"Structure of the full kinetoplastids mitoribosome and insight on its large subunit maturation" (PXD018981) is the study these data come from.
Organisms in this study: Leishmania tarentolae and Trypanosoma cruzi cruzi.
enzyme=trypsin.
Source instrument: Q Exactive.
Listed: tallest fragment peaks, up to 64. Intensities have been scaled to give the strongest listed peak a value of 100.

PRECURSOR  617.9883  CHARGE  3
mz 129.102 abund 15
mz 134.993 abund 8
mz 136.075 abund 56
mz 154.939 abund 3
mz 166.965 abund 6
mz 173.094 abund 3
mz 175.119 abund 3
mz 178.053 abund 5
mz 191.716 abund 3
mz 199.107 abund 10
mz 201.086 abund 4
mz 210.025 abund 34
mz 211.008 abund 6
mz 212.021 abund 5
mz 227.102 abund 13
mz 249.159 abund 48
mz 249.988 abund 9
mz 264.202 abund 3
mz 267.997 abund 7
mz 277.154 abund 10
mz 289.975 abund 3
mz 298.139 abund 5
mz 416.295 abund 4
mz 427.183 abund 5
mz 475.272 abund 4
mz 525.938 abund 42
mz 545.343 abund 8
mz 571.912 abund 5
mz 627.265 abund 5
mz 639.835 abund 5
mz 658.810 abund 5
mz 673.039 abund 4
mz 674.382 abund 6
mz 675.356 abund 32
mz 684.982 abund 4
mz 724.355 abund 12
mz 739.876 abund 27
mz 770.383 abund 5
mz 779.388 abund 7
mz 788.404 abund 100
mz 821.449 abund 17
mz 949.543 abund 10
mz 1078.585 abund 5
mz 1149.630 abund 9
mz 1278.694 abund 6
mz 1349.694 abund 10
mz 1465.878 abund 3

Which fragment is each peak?
- y3, 416.295
- y4, 545.343
- y5, 674.382
- y6, 821.449
- y7, 949.543
- y7(2+), 475.272
- y8, 1078.585
- y9, 1149.630
- y10(2+), 639.835
- y11, 1349.694
- y11(2+), 675.356
- y12(2+), 739.876
- y13(2+), 788.404
- y13(3+), 525.938
- b2, 277.154
- y1-H2O, 129.102
- y13-H2O(2+), 779.388
- a2, 249.159
- int PE-CO, 199.107
- int EA, 201.086
- int PE, 227.102
- int PEA, 298.139
- int PEAE, 427.183
- int PEAEAE, 627.265
- imm. Y, 136.075

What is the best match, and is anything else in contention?
YLPEAEAEKFEERIK 99%